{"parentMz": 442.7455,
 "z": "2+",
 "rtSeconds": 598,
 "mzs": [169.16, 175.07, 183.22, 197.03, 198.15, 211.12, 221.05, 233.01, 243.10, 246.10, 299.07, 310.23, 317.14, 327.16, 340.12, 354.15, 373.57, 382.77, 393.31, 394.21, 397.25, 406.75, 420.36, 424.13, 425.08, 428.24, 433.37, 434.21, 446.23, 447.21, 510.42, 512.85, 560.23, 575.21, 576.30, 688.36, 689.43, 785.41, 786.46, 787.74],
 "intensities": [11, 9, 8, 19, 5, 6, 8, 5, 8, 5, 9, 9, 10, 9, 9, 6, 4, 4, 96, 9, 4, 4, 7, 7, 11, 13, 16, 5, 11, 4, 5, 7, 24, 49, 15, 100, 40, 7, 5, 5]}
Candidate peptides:
- VPIEEAAR (0.99)
PTMs: none
Formula: C38H65N11O13
Calculated monoisotopic mass: 883.4763 Da
Precursor error: +0.1 ppm
Matched intensity: 70%
Fragment ions:
mz,ion
169.16,a2
175.07,y1
197.03,b2
246.10,y2
299.07,y3-H2O
310.23,b3
317.14,y3
393.31,y7^2
428.24,y4-H2O
446.23,y4
447.21,y4 M+1
575.21,y5
576.30,y5 M+1
688.36,y6
689.43,y6 M+1
785.41,y7
786.46,y7 M+1

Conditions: The protein sample was treated with trypsin for digestion. The instrument was LTQ Orbitrap Elite. Fragment masses are of low resolution, good to about 0.5 m/z.